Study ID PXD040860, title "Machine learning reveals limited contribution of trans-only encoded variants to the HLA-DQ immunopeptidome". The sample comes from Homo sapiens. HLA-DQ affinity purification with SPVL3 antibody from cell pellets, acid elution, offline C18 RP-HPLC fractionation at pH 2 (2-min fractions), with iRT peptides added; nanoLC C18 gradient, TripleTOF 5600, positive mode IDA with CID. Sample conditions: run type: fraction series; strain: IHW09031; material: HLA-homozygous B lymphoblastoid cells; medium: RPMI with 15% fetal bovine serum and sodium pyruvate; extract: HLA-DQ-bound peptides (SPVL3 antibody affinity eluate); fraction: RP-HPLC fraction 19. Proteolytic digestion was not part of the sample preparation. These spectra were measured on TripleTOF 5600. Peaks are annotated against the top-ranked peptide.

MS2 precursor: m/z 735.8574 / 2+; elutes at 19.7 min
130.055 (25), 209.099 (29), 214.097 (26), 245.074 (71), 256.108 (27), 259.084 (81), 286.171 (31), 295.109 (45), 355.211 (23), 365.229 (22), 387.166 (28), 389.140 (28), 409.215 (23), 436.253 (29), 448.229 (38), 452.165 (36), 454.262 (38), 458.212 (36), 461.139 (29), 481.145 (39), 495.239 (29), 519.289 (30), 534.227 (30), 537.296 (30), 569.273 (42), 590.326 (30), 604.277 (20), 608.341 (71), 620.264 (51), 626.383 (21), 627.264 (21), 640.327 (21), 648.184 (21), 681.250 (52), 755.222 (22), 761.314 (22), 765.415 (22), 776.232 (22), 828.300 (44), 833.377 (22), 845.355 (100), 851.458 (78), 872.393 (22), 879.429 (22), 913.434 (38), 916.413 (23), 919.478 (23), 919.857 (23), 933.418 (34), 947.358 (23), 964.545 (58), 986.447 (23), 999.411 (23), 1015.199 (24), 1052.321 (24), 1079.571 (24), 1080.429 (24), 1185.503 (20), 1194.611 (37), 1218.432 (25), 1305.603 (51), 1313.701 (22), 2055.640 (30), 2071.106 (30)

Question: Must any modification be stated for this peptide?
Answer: No, nothing to report.

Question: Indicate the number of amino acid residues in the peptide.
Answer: Residues: 14.

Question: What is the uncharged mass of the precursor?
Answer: 1469.700 Da, which is the difference m/z − 1.00728 multiplied by 2.

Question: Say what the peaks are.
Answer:
m/z 620.264: y5
m/z 845.355: y7 +PQ
m/z 916.413: y8 +A
m/z 454.262: b5
m/z 851.458: b9
m/z 964.545: b10 +L
m/z 1079.571: b11 +D
m/z 1194.611: b12 +D
m/z 130.055: y1-H2O
m/z 259.084: y2-H2O
m/z 828.300: y7-NH3
m/z 999.411: y9-H2O
m/z 365.229: b4-H2O
m/z 436.253: b5-H2O
m/z 537.296: b6-H2O
m/z 608.341: b7-H2O
m/z 1305.603: b13-H2O
m/z 286.171: internal LTA

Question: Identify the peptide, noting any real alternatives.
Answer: APLTATAPQLDDEE
Est. probability: 0.99
Competing matches: nothing close

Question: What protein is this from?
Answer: Marginal zone B- and B1-cell-specific protein (MZB1, Q8WU39), residues 25 to 38.

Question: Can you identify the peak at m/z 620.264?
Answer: The ion observed at m/z 620.264 is y5. It represents the last 5 residues (LDDEE), charge 1+.